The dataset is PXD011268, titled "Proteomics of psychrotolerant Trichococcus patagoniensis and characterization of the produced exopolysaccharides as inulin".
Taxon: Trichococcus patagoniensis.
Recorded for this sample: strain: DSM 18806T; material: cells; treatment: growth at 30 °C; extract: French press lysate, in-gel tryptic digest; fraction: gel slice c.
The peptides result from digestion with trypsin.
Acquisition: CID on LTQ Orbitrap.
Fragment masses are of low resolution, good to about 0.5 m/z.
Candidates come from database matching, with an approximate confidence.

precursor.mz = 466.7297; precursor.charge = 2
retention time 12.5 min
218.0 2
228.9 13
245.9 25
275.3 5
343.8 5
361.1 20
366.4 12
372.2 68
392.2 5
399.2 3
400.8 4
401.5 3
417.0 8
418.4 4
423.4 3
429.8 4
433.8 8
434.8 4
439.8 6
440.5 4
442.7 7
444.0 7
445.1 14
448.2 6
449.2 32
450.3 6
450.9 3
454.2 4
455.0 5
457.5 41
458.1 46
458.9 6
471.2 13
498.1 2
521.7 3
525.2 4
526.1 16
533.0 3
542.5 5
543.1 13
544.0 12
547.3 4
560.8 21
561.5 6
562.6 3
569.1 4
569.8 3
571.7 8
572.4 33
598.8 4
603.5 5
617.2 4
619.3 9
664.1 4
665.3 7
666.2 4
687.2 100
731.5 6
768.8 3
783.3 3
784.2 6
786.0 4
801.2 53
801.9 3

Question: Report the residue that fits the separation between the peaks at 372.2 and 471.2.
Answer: The peaks are 99.0 apart, matching valine (V) with residue mass 99.1.

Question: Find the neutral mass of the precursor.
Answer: Computed: 931.445 Da. Method: (m/z − 1.00728) × 2.

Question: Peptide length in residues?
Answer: The peptide is 9 residues long.

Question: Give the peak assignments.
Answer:
  687.2 y7
  372.2 y4
  801.2 y8
  458.1 parent-H2O²⁺
  572.4 y6
  245.9 b2
  361.1 b3
  445.1 b4-NH3
  471.2 y5
  543.1 b5-H2O
  228.9 b2-NH3
  444.0 b4-H2O
  454.2 y5-NH3
  783.3 y8-H2O

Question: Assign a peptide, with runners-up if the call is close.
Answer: MNDTVPGAK
Match confidence: high, 99%